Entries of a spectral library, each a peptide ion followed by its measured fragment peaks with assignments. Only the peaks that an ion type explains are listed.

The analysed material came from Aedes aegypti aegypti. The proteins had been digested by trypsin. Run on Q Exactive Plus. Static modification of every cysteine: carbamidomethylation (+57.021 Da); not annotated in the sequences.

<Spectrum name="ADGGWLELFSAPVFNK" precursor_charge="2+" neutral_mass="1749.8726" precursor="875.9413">
<msms>
<Peak mz="120.081" intensity="15" ann="imm(F)"/>
<Peak mz="129.102" intensity="15" ann="y1-H2O"/>
<Peak mz="130.086" intensity="5" ann="y1-NH3"/>
<Peak mz="147.113" intensity="11" ann="y1"/>
<Peak mz="159.091" intensity="44" ann="imm(W)"/>
<Peak mz="169.133" intensity="6" ann="internal PV-CO"/>
<Peak mz="187.071" intensity="4" ann="b2"/>
<Peak mz="197.128" intensity="10" ann="internal PV"/>
<Peak mz="230.077" intensity="4" ann="internal DGG"/>
<Peak mz="243.132" intensity="8" ann="internal LE"/>
<Peak mz="244.107" intensity="5" ann="internal GW"/>
<Peak mz="261.156" intensity="23" ann="y2"/>
<Peak mz="283.101" intensity="4" ann="b4-H2O"/>
<Peak mz="344.198" intensity="7" ann="internal PVF"/>
<Peak mz="356.220" intensity="4" ann="internal LEL"/>
<Peak mz="391.197" intensity="6" ann="y3-NH3"/>
<Peak mz="408.224" intensity="37" ann="y3"/>
<Peak mz="416.155" intensity="13" ann="internal DGGW"/>
<Peak mz="429.210" intensity="5" ann="internal WLE"/>
<Peak mz="458.239" intensity="8" ann="internal PVFN"/>
<Peak mz="459.195" intensity="33" ann="a5"/>
<Peak mz="469.181" intensity="7" ann="b5-H2O"/>
<Peak mz="487.192" intensity="25" ann="b5"/>
<Peak mz="572.282" intensity="13" ann="a6"/>
<Peak mz="582.263" intensity="6" ann="b6-H2O"/>
<Peak mz="587.320" intensity="12" ann="y5-NH3"/>
<Peak mz="600.275" intensity="14" ann="b6"/>
<Peak mz="604.345" intensity="100" ann="y5"/>
<Peak mz="675.381" intensity="28" ann="y6"/>
<Peak mz="701.326" intensity="5" ann="a7"/>
<Peak mz="711.306" intensity="6" ann="b7-H2O"/>
<Peak mz="729.318" intensity="12" ann="b7"/>
<Peak mz="762.414" intensity="40" ann="y7"/>
<Peak mz="842.400" intensity="5" ann="b8"/>
<Peak mz="909.481" intensity="52" ann="y8"/>
<Peak mz="1022.566" intensity="38" ann="y9"/>
<Peak mz="1133.598" intensity="7" ann="y10-H2O"/>
<Peak mz="1151.608" intensity="49" ann="y10"/>
<Peak mz="1264.693" intensity="31" ann="y11"/>
</msms>
</Spectrum>
Confidence: 99%

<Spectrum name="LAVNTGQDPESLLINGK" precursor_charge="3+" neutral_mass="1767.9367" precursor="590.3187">
<msms>
<Peak mz="101.071" intensity="15" ann="imm(Q)"/>
<Peak mz="102.055" intensity="18" ann="imm(E)"/>
<Peak mz="129.102" intensity="91" ann="y1-H2O"/>
<Peak mz="130.086" intensity="28" ann="y1-NH3"/>
<Peak mz="147.113" intensity="98" ann="y1"/>
<Peak mz="157.133" intensity="40" ann="a2"/>
<Peak mz="185.128" intensity="64" ann="b2"/>
<Peak mz="204.134" intensity="37" ann="y2"/>
<Peak mz="284.196" intensity="13" ann="b3"/>
<Peak mz="296.123" intensity="36" ann="internal PES-H2O"/>
<Peak mz="301.150" intensity="25" ann="y3-NH3"/>
<Peak mz="314.134" intensity="89" ann="internal PES"/>
<Peak mz="314.207" intensity="17" ann="internal SLL"/>
<Peak mz="318.177" intensity="100" ann="y3"/>
<Peak mz="402.161" intensity="24" ann="internal TGQD"/>
<Peak mz="431.260" intensity="72" ann="y4"/>
<Peak mz="476.775" intensity="15" ann="y9-H2O++"/>
<Peak mz="485.782" intensity="36" ann="y9++"/>
<Peak mz="544.344" intensity="80" ann="y5"/>
<Peak mz="657.428" intensity="36" ann="y6"/>
<Peak mz="744.460" intensity="94" ann="y7"/>
<Peak mz="782.370" intensity="13" ann="b8-NH3"/>
<Peak mz="799.388" intensity="36" ann="b8"/>
<Peak mz="855.491" intensity="14" ann="y8-H2O"/>
<Peak mz="873.499" intensity="22" ann="y8"/>
<Peak mz="970.552" intensity="40" ann="y9"/>
</msms>
</Spectrum>
Confidence: 99%

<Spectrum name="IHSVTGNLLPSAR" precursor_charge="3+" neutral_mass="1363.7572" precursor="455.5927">
<msms>
<Peak mz="110.072" intensity="3" ann="imm(H)"/>
<Peak mz="112.087" intensity="1" ann="imm(R-NH3)"/>
<Peak mz="157.097" intensity="1" ann="internal PS-CO"/>
<Peak mz="158.092" intensity="2" ann="y1-NH3"/>
<Peak mz="172.071" intensity="1" ann="internal GN"/>
<Peak mz="175.119" intensity="10" ann="y1"/>
<Peak mz="185.092" intensity="2" ann="internal PS"/>
<Peak mz="215.624" intensity="13" ann="y4++"/>
<Peak mz="229.129" intensity="2" ann="y2-NH3"/>
<Peak mz="246.156" intensity="1" ann="y2"/>
<Peak mz="251.150" intensity="8" ann="b2"/>
<Peak mz="273.118" intensity="1" ann="internal TGN"/>
<Peak mz="316.161" intensity="3" ann="y3-NH3"/>
<Peak mz="320.172" intensity="3" ann="b3-H2O"/>
<Peak mz="333.188" intensity="7" ann="y3"/>
<Peak mz="338.182" intensity="4" ann="b3"/>
<Peak mz="386.202" intensity="2" ann="internal TGNL"/>
<Peak mz="412.232" intensity="5" ann="y4-H2O"/>
<Peak mz="413.212" intensity="8" ann="y4-NH3"/>
<Peak mz="419.241" intensity="4" ann="b4-H2O"/>
<Peak mz="430.240" intensity="100" ann="y4"/>
<Peak mz="437.251" intensity="2" ann="b4"/>
<Peak mz="520.288" intensity="1" ann="b5-H2O"/>
<Peak mz="538.297" intensity="4" ann="b5"/>
<Peak mz="543.324" intensity="8" ann="y5"/>
<Peak mz="577.307" intensity="2" ann="b6-H2O"/>
<Peak mz="595.318" intensity="2" ann="b6"/>
<Peak mz="681.367" intensity="4" ann="a7"/>
<Peak mz="691.350" intensity="6" ann="b7-H2O"/>
<Peak mz="709.361" intensity="33" ann="b7"/>
<Peak mz="794.450" intensity="3" ann="a8"/>
<Peak mz="822.444" intensity="15" ann="b8"/>
</msms>
</Spectrum>
Confidence: 99%

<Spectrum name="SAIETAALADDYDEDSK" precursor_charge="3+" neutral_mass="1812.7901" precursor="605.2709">
<msms>
<Peak mz="102.055" intensity="19" ann="imm(E)"/>
<Peak mz="129.102" intensity="36" ann="y1-H2O"/>
<Peak mz="130.087" intensity="12" ann="y1-NH3"/>
<Peak mz="131.082" intensity="30" ann="a2"/>
<Peak mz="136.076" intensity="100" ann="imm(Y)"/>
<Peak mz="141.066" intensity="11" ann="b2-H2O"/>
<Peak mz="147.113" intensity="22" ann="y1"/>
<Peak mz="157.133" intensity="16" ann="internal AI-CO"/>
<Peak mz="159.076" intensity="30" ann="b2"/>
<Peak mz="185.129" intensity="19" ann="internal AI"/>
<Peak mz="187.072" intensity="19" ann="internal AD"/>
<Peak mz="226.118" intensity="9" ann="internal TAA-H2O"/>
<Peak mz="231.061" intensity="11" ann="internal DD"/>
<Peak mz="234.145" intensity="42" ann="y2"/>
<Peak mz="244.130" intensity="9" ann="internal TAA"/>
<Peak mz="251.102" intensity="13" ann="internal DY-CO"/>
<Peak mz="272.160" intensity="12" ann="b3"/>
<Peak mz="279.097" intensity="10" ann="internal DY"/>
<Peak mz="302.098" intensity="9" ann="internal ADD"/>
<Peak mz="349.171" intensity="25" ann="y3"/>
<Peak mz="373.172" intensity="11" ann="internal ETAA"/>
<Peak mz="460.202" intensity="20" ann="y4-H2O"/>
<Peak mz="478.213" intensity="25" ann="y4"/>
<Peak mz="555.276" intensity="16" ann="b6-H2O"/>
<Peak mz="573.287" intensity="15" ann="b6"/>
<Peak mz="593.240" intensity="43" ann="y5"/>
<Peak mz="626.313" intensity="28" ann="b7-H2O"/>
<Peak mz="644.328" intensity="28" ann="b7"/>
<Peak mz="756.301" intensity="41" ann="y6"/>
<Peak mz="871.325" intensity="33" ann="y7"/>
<Peak mz="986.356" intensity="60" ann="y8"/>
<Peak mz="1057.394" intensity="40" ann="y9"/>
</msms>
</Spectrum>
Confidence: 99%

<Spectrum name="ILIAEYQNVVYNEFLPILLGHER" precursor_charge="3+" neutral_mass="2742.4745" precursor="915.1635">
<msms>
<Peak mz="120.081" intensity="15" ann="imm(F)"/>
<Peak mz="136.076" intensity="12" ann="imm(Y)"/>
<Peak mz="175.119" intensity="5" ann="y1"/>
<Peak mz="183.149" intensity="7" ann="internal LP-CO"/>
<Peak mz="185.128" intensity="6" ann="internal IA"/>
<Peak mz="186.123" intensity="2" ann="internal NV-CO"/>
<Peak mz="199.180" intensity="43" ann="a2"/>
<Peak mz="201.087" intensity="3" ann="internal AE"/>
<Peak mz="211.144" intensity="6" ann="internal LP"/>
<Peak mz="214.118" intensity="4" ann="internal NV"/>
<Peak mz="227.175" intensity="60" ann="b2"/>
<Peak mz="243.109" intensity="3" ann="internal QN"/>
<Peak mz="244.092" intensity="4" ann="internal NE"/>
<Peak mz="278.113" intensity="5" ann="internal YN"/>
<Peak mz="292.129" intensity="6" ann="internal YQ"/>
<Peak mz="298.212" intensity="5" ann="internal LIA"/>
<Peak mz="304.161" intensity="3" ann="y2"/>
<Peak mz="313.186" intensity="4" ann="internal NVV"/>
<Peak mz="314.170" intensity="9" ann="internal IAE"/>
<Peak mz="324.228" intensity="4" ann="internal LPI"/>
<Peak mz="340.259" intensity="10" ann="b3"/>
<Peak mz="342.177" intensity="4" ann="internal QNV"/>
<Peak mz="364.149" intensity="4" ann="internal AEY"/>
<Peak mz="391.161" intensity="2" ann="internal NEF"/>
<Peak mz="406.170" intensity="4" ann="internal YQN"/>
<Peak mz="407.153" intensity="5" ann="internal YNE"/>
<Peak mz="411.294" intensity="3" ann="b4"/>
<Peak mz="427.254" intensity="9" ann="internal LIAE"/>
<Peak mz="467.776" intensity="12" ann="y8++"/>
<Peak mz="498.241" intensity="20" ann="y4"/>
<Peak mz="505.240" intensity="5" ann="internal YQNV"/>
<Peak mz="524.319" intensity="3" ann="y9++"/>
<Peak mz="540.339" intensity="4" ann="b5"/>
<Peak mz="611.324" intensity="15" ann="y5"/>
<Peak mz="724.408" intensity="18" ann="y6"/>
<Peak mz="837.492" intensity="4" ann="y7"/>
<Peak mz="917.503" intensity="5" ann="a8"/>
<Peak mz="934.545" intensity="100" ann="y8"/>
<Peak mz="945.509" intensity="4" ann="b8"/>
<Peak mz="1044.570" intensity="8" ann="b9"/>
<Peak mz="1047.629" intensity="17" ann="y9"/>
<Peak mz="1143.638" intensity="4" ann="b10"/>
<Peak mz="1194.702" intensity="12" ann="y10"/>
<Peak mz="1323.751" intensity="7" ann="y11"/>
<Peak mz="1437.782" intensity="8" ann="y12"/>
<Peak mz="1438.778" intensity="11" ann="y12 M+1"/>
<Peak mz="1600.858" intensity="11" ann="y13"/>
<Peak mz="1699.914" intensity="8" ann="y14"/>
<Peak mz="1700.907" intensity="14" ann="y14 M+1"/>
</msms>
</Spectrum>
Confidence: 99%